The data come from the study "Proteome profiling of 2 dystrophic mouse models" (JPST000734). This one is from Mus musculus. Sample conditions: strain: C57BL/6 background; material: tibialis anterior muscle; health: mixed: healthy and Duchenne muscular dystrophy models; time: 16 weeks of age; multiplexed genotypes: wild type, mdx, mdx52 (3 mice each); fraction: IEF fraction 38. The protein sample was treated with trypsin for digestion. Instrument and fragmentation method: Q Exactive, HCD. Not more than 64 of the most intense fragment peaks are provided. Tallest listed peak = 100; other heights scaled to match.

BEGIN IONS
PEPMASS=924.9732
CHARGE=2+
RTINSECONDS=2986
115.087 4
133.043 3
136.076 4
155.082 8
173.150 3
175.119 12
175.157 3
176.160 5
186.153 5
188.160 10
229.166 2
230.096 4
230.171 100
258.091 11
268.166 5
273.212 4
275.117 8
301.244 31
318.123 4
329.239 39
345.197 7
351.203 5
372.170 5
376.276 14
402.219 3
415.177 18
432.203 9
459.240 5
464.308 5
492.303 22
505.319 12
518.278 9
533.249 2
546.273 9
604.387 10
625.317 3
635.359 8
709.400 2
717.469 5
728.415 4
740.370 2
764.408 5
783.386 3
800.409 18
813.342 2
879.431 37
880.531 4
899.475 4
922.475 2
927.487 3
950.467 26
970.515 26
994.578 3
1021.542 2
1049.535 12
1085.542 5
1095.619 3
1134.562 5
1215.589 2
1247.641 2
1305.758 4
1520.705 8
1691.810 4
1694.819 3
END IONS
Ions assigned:
175.119 y1 +R
432.203 y3 +PC(+57.02)
533.249 y4 +T
800.409 y7 +PGL
899.475 y8 +V
970.515 y9 +A
1085.542 y10 +D
1520.705 y13 +YE(+14.02)E
329.239 b1 +(+229.16)-V
492.303 b2 +Y
635.359 b3 +E(+14.02)
764.408 b4 +E
879.431 b5 +D
950.467 b6 +A
1049.535 b7 +V
318.123 y2-NH3
415.177 y3-NH3
783.386 y7-NH3
301.244 a1
464.308 a2
922.475 a6
1021.542 a7
155.082 internal PG
230.096 internal PC(+57.02)-CO
258.091 internal PC(+57.02)
268.166 internal AVP
133.043 Imm-C(cam)
136.076 Imm-Y
230.171 tag ion
Candidates:
#1 (+229.16)-VYE(+14.02)EDAVPGLTPC(+57.02)R | probable, 85%
Modified residues: a TMT 6/10/11-plex tag on the N-terminus, methylation on E3 and carbamidomethylation on C13 | Chemical formula: C78[13C]4H130N19[15N]O26S | Monoisotopic mass: 1847.9290 Da | Mass error: +1.5 ppm | Explained intensity: 72% | Cleavages seen: 10 of 13 | Precursor neutral mass: 1847.932 Da | Order taken from the database: P8-L10, P12-C13